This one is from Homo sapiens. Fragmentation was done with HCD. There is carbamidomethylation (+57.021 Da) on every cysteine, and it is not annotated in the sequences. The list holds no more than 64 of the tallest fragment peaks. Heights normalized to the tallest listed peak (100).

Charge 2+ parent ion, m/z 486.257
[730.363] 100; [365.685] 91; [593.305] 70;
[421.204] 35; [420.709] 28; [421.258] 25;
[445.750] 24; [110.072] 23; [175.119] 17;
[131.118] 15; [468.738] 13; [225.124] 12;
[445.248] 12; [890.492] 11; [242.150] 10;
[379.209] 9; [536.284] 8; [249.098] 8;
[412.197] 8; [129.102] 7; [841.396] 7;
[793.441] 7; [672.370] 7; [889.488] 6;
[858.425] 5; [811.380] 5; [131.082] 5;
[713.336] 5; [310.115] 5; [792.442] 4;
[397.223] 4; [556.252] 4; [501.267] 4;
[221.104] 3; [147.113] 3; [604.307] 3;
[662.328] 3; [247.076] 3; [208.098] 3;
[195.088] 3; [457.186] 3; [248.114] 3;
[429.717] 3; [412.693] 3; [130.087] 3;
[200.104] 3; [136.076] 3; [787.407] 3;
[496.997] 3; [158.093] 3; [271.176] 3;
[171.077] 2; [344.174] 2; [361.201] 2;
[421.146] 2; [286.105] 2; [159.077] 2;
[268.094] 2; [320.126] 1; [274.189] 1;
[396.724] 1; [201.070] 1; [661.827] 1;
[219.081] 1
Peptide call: IQHGDFVR 0.99
Monoisotopic mass: 970.4985 Da; Backbone bonds with an ion: 7 of 7; Taxon: Homo sapiens; Neutral mass: 970.499 Da; Stretches of unproven order: none
Assigned peaks:
730.36,y6
365.69,y6^2+
593.31,y5
421.20,y7-NH3^2+
420.71,y7-H2O^2+
421.26,y3
110.07,imm. H
175.12,y1
225.12,b2-NH3
242.15,b2
379.21,b3
536.28,y4
841.40,y7-NH3
858.43,y7
713.34,y6-NH3
310.12,int. HGD
195.09,int. HG
457.19,int. HGDF
429.72,y7^2+
158.09,y1-NH3
361.20,b3-H2O
320.13,int. GDF
274.19,y2